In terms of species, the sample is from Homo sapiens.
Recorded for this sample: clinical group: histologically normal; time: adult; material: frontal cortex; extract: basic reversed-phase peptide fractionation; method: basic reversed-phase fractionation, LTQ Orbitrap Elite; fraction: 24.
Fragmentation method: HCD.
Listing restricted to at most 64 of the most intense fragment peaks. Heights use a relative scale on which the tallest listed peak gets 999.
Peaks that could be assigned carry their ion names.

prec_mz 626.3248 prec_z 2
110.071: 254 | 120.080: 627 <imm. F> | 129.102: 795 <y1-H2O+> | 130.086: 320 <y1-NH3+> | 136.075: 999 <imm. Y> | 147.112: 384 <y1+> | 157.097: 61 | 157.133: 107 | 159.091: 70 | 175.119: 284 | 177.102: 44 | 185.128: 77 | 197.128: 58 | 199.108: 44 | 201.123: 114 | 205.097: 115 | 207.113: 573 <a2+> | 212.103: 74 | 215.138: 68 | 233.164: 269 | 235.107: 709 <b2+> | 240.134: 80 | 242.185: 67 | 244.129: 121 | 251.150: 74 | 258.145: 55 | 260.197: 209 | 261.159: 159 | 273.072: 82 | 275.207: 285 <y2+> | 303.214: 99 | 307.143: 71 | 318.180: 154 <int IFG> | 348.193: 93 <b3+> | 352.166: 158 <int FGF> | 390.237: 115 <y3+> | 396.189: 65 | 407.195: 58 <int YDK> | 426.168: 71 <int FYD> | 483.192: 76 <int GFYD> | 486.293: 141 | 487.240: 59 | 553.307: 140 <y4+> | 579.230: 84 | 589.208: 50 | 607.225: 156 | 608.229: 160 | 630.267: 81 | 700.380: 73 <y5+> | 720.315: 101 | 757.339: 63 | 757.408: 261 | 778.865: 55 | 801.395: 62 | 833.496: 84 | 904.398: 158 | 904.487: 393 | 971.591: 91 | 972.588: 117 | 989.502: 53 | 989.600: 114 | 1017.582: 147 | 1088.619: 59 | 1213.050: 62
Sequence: YAIFGFYDKK (0.99)
Modifications: none | Elemental formula: C63H86N12O15 | Theoretical neutral mass: 1250.6336 Da | Mass error: +1.2 ppm | Share of listed intensity explained: 52% | Bonds covered: 7 of 9 | Protein match: Glutamate receptor 2 (GRIA2, P42262) | Species: Homo sapiens | Precursor neutral mass: 1250.635 Da | Stretches of unproven order: Y1-A2, F4-G5